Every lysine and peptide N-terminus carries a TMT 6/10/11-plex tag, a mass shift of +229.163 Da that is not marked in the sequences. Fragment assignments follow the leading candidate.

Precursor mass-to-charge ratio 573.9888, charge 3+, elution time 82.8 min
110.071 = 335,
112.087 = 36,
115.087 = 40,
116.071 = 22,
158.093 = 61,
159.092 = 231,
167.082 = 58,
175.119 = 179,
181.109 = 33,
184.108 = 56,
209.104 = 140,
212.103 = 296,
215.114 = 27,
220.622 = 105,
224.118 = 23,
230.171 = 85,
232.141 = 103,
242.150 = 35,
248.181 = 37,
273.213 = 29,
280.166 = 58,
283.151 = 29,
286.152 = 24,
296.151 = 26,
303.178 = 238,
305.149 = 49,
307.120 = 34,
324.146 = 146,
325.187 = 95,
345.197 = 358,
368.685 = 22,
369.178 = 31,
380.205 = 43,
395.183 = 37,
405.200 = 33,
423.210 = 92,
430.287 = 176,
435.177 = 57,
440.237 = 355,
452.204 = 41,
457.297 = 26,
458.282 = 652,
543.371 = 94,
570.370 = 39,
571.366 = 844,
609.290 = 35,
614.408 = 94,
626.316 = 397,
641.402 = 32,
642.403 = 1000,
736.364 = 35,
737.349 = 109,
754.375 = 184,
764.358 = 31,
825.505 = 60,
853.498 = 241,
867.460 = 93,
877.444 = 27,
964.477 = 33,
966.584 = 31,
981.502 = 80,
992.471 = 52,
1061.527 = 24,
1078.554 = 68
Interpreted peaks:
m/z 642.403: b4
m/z 571.366: b3
m/z 458.282: b2
m/z 626.316: y5
m/z 345.197: b1
m/z 440.237: y4
m/z 110.071: Imm-H
m/z 212.103: internal PN
m/z 853.498: b6
m/z 303.178: y3
m/z 159.092: Imm-W
m/z 754.375: y6
m/z 175.119: y1
m/z 430.287: a2
m/z 324.146: internal WH
m/z 209.104: internal HA
m/z 737.349: y6-NH3
m/z 220.622: y4++
m/z 232.141: y2
m/z 325.187: internal PNL
m/z 543.371: a3
m/z 614.408: a4
m/z 867.460: y7
m/z 423.210: y4-NH3
m/z 230.171: whole tag
m/z 981.502: y8
m/z 1078.554: y9
m/z 158.093: y1-NH3
m/z 825.505: a6
m/z 184.108: internal PN-CO
m/z 305.149: y5-NH3++
m/z 452.204: internal QWH
m/z 395.183: internal WHA
m/z 112.087: Imm-R-NH3
m/z 609.290: y5-NH3
m/z 242.150: internal LQ
m/z 181.109: internal HA-CO
m/z 964.477: y8-NH3
m/z 966.584: b7
m/z 369.178: y6-NH3++
m/z 215.114: y2-NH3
m/z 296.151: internal WH-CO
m/z 1061.527: y9-NH3
m/z 286.152: y3-NH3
Sequences that fit: {"DILAPNLQWHAGR": "confident"}
Formula: C75[13C]4H123N22[15N]O20; Calculated monoisotopic mass: 1718.9419 Da; Matched intensity: 91%; Bond coverage: 12 of 12; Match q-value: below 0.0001; Taxon: Homo sapiens; Observed mass: 1718.945 Da; Order not shown by the fragments: none

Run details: Species: Homo sapiens. Sample conditions: strain: HUDEP2; material: cells; mixed conditions: wild type and HBB knockout. Peptides were generated by digestion with trypsin. Setup: LTQ Orbitrap, HCD.